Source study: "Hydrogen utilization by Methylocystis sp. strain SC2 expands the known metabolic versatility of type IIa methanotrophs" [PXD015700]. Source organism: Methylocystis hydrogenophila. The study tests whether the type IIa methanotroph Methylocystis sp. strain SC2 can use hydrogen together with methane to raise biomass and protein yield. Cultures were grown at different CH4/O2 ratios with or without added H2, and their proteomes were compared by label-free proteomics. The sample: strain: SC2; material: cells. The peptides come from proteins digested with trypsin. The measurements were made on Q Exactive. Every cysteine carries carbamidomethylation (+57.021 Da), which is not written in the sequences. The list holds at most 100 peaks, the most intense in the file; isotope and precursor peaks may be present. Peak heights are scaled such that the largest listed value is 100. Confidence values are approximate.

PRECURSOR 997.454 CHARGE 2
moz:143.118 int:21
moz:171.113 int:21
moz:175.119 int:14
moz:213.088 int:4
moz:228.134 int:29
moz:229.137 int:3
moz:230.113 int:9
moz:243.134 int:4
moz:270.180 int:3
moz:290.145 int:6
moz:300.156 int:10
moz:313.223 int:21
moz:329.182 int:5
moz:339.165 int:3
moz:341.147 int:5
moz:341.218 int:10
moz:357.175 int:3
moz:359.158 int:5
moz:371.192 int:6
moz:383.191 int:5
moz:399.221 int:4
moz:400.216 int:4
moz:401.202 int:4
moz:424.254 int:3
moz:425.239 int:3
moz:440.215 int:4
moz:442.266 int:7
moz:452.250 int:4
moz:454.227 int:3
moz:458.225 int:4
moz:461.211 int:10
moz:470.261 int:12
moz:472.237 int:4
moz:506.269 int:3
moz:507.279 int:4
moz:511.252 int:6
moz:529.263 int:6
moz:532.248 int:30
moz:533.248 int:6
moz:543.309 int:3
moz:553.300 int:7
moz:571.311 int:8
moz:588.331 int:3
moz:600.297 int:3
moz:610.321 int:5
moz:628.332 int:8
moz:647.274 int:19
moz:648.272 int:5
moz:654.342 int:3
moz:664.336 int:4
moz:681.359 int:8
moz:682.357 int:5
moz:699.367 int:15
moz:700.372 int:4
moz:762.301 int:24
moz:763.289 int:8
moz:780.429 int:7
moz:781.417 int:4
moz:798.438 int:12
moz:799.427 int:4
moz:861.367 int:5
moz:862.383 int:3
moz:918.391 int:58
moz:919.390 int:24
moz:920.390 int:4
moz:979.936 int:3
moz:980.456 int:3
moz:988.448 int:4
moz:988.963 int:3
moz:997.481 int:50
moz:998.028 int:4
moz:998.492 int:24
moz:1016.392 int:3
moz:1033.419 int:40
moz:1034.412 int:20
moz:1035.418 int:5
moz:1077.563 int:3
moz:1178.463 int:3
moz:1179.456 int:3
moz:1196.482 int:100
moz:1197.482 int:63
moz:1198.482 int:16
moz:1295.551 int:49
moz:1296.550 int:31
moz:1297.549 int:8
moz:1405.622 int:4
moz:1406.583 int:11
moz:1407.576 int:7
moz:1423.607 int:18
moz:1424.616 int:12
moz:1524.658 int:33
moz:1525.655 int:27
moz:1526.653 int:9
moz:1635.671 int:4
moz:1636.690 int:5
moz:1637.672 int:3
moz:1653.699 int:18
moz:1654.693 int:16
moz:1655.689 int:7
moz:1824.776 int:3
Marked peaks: y1 (175.119), y2 (290.145), y4 (461.211), y5 (532.248), y6 (647.274), y7 (762.301), y8 (861.367), y9 (918.391), y10 (1033.419), y11 (1196.482), y12 (1295.551), y13 (1423.607), y14 (1524.658), y15 (1653.699), b2 (171.113), b3 (228.134), b4 (341.218), b5 (470.261), b6 (571.311), b7 (699.367), b8 (798.438), y10-NH3 (1016.392), y11-H2O (1178.463), y11-NH3 (1179.456), y13-NH3 (1406.583), b5-H2O (452.250), b6-H2O (553.300), b7-H2O (681.359), b8-H2O (780.429), b8-NH3 (781.417), a2 (143.118), a4 (313.223), a5 (442.266), parent-H2O^2 (988.448), int TQ (230.113), int LE (243.134), int VGL (270.180), int GLE (300.156), int TQV (329.182), int ETQ-H2O (341.147), int ETQ (359.158), int VGLE (399.221), int GLET (401.202), int ETQV (458.225), int LETQ (472.237), b3 M+1 (229.137), y5 M+1 (533.248), y6 M+1 (648.272), b7-H2O M+1 (682.357), b7 M+1 (700.372), y9 M+1 (919.390), y9 M+2 (920.390), y11 M+1 (1197.482), y11 M+2 (1198.482), y12 M+1 (1296.550), y12 M+2 (1297.549), y13-NH3 M+1 (1407.576), y13 M+1 (1424.616), y14 M+1 (1525.655), y14 M+2 (1526.653), y15 M+1 (1654.693), y15 M+2 (1655.689)
Shortlist:
- AVGLETQVYDGVDDAGNDR (prob. 99%)
Measured neutral mass: 1992.893 Da
Order not fixed by the main ion series: A1-V2, G16-N17